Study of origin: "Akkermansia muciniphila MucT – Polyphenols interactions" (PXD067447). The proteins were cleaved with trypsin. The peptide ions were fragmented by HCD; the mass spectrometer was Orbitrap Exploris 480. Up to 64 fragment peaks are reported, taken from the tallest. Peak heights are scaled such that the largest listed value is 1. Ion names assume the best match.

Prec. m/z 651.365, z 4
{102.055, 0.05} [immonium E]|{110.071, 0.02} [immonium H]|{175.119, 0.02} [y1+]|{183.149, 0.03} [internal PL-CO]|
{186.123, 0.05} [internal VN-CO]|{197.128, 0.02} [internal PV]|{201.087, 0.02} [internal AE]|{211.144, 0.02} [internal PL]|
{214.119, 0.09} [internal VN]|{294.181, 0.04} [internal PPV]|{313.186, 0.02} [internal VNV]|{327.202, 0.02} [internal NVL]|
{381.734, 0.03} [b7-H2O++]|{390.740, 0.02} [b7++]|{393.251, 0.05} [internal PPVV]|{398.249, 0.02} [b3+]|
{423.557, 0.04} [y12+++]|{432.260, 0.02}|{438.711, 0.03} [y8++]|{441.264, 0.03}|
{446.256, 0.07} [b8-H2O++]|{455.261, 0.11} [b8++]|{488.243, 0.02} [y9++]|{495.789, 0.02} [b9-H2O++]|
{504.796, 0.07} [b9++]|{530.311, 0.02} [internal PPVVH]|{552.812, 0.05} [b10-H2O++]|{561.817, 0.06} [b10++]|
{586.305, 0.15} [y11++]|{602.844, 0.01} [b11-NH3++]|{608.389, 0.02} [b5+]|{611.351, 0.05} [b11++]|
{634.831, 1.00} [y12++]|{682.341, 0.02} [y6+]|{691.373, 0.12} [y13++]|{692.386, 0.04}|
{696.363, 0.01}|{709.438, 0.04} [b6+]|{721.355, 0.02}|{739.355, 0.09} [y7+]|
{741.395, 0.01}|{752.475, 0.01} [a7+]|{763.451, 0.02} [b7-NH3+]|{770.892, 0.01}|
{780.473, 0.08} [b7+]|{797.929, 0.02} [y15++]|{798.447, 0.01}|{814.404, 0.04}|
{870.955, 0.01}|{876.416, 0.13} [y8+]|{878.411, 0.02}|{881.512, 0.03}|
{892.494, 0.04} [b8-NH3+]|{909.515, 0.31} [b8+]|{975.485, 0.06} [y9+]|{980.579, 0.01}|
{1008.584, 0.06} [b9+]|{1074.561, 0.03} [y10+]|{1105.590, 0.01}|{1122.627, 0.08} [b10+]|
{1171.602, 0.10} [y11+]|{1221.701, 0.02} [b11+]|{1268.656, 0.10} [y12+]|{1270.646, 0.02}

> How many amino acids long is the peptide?
Length: 24 residues.

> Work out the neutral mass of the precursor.
2601.431 Da; that is (m/z − 1.00728) times 4.

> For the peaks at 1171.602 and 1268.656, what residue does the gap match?
The separation is 97.054, consistent with proline (P) at residue mass 97.053.

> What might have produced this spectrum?
QLRPLTAEVNVLPPVVHGSAMFAR 0.99

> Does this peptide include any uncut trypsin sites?
No.